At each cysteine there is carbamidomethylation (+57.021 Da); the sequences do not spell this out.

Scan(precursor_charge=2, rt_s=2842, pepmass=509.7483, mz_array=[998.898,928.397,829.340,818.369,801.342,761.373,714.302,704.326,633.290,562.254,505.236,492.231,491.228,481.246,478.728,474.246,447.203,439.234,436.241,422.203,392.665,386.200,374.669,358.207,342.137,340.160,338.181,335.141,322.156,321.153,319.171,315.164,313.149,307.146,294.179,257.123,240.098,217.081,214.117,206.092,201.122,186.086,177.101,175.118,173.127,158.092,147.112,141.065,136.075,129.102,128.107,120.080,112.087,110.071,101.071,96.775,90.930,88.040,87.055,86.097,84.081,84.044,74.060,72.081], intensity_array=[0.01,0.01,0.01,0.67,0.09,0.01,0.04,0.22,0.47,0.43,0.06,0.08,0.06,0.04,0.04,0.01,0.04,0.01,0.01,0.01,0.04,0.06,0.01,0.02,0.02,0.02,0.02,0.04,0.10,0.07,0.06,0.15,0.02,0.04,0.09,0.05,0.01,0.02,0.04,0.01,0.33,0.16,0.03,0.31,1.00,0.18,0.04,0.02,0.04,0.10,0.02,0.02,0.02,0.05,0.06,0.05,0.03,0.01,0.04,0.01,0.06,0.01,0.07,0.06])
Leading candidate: TVNAAGGEGSR [0.99]
PTMs: none
Elemental formula: C39H67N15O17
Precursor mass error: -1.9 ppm
Cleavage: one end was not made by the enzyme
Assignments:
175.118 y1 +R
319.171 y3 +GS
505.236 y5 +GE
562.254 y6 +G
633.290 y7 +A
704.326 y8 +A
818.369 y9 +N
201.122 b2 +TV
315.164 b3 +N
386.200 b4 +A
158.092 y1-NH3
801.342 y9-NH3
74.060 a1
173.127 a2
358.207 a4
186.086 int NA
214.117 int VN
257.123 int NAA
72.081 immonium V
84.044 immonium E-H2O
87.055 immonium N
112.087 immonium R-NH3

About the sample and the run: The sample was digested using trypsin. Acquisition: HCD on Q Exactive.